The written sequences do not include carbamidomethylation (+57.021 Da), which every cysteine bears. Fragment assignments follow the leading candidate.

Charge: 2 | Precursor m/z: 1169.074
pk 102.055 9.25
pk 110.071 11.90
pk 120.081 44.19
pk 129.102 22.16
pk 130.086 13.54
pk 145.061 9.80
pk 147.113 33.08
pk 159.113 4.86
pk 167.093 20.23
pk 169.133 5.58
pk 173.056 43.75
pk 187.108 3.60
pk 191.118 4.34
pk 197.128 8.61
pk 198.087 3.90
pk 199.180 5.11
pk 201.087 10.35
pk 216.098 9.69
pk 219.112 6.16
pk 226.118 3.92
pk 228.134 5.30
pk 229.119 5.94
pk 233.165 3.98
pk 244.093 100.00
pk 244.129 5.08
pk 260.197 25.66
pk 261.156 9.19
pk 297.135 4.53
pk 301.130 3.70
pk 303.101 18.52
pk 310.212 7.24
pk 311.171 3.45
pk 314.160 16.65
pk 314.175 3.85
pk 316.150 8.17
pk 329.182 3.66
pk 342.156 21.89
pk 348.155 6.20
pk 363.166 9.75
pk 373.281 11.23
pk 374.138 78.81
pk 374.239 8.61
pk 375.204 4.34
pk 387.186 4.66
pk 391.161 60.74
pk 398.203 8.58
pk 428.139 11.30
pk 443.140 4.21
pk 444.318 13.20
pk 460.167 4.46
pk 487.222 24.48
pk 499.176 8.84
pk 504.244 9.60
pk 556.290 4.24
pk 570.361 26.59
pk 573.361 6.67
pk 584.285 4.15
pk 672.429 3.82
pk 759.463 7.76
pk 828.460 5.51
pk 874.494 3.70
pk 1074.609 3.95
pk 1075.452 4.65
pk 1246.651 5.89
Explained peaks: 102.055 = immonium E, 120.081 = immonium F, 129.102 = y1-H2O, 130.086 = y1-NH3, 145.061 = a1, 147.113 = y1, 159.113 = int. SV-CO, 173.056 = b1, 187.108 = int. SV, 191.118 = int. AF-CO, 201.087 = int. EA, 216.098 = a2, 219.112 = int. AF, 228.134 = int. LN, 229.119 = int. LD, 244.093 = b2, 244.129 = int. DK, 260.197 = y2, 311.171 = int. LNT-H2O, 316.150 = int. DSL, 329.182 = int. LNT, 363.166 = a3, 373.281 = y3, 375.204 = int. FLN, 387.186 = int. SVEA, 391.161 = b3, 444.318 = y4, 460.167 = int. NTED, 504.244 = b4, 573.361 = y5, 672.429 = y6, 759.463 = y7, 874.494 = y8, 1074.609 = y10, 1246.651 = y12
Best candidate: [+43.0058]-EAFLNTEDKGDSLDSVEALIK, probability 99%
PTMs: carbamylation on the N-terminus; Molecular formula: C100H161N25O39; Explained intensity: 60%; Bonds covered: 14 of 20; From protein: Spectrin alpha chain, non-erythrocytic 1 (SPTAN1, Q13813); Residues: 1465-1485; Observed mass: 2336.133 Da

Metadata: Biological source: Homo sapiens. Recorded for this sample: clinical group: histologically normal; time: adult; material: monocytes; extract: basic reversed-phase peptide fractionation; method: basic reversed-phase fractionation, LTQ Orbitrap Velos; fraction: 02. The digest was prepared with trypsin. The method of fragmentation was HCD.